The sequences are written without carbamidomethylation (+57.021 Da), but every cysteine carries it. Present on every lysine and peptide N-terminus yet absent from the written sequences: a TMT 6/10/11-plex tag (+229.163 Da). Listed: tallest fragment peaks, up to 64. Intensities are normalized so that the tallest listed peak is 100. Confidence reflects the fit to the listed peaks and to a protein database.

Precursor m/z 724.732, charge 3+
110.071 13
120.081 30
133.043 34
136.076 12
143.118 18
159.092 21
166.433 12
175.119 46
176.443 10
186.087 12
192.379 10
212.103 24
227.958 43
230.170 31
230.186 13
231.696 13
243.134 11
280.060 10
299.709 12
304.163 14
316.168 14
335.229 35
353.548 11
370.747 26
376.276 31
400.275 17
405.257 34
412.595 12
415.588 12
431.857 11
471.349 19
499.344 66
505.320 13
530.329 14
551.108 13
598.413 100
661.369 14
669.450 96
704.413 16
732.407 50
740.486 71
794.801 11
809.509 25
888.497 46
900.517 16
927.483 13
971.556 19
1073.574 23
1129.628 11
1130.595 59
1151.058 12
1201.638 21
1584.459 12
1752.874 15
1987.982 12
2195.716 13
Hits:
1. LGVVAACAAGGQGVAMLIER 0.99
PTMs: only the fixed ones; Backbone bonds with an ion: 15 of 19; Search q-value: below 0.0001; Protein match: acetyl-CoA C-acyltransferase (Mtpbeta, O77466); Position in protein: 443-462; Taxon: Drosophila melanogaster; Order taken from the database: L1-G2, G11-Q12, G13-V14
What each peak is: 598.413 b4; 669.450 b5; 740.486 b6; 499.344 b3; 1130.595 y11; 732.407 y6; 888.497 y8; 175.119 y1; 133.043 immonium C(cam); 230.170 whole tag; 1073.574 y10; 1201.638 y12; 971.556 b8; 471.349 a3; 400.275 b2; 900.517 b7; 304.163 y2; 661.369 y5; 316.168 internal AML; 530.329 y4; 186.087 internal GQ; 243.134 internal IE

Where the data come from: Sample origin: Drosophila melanogaster. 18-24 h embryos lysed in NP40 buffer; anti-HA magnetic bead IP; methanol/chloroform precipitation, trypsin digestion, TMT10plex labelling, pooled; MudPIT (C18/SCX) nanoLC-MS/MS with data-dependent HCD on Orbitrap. Proteolysis: trypsin. Data were collected with HCD fragmentation on Orbitrap Fusion.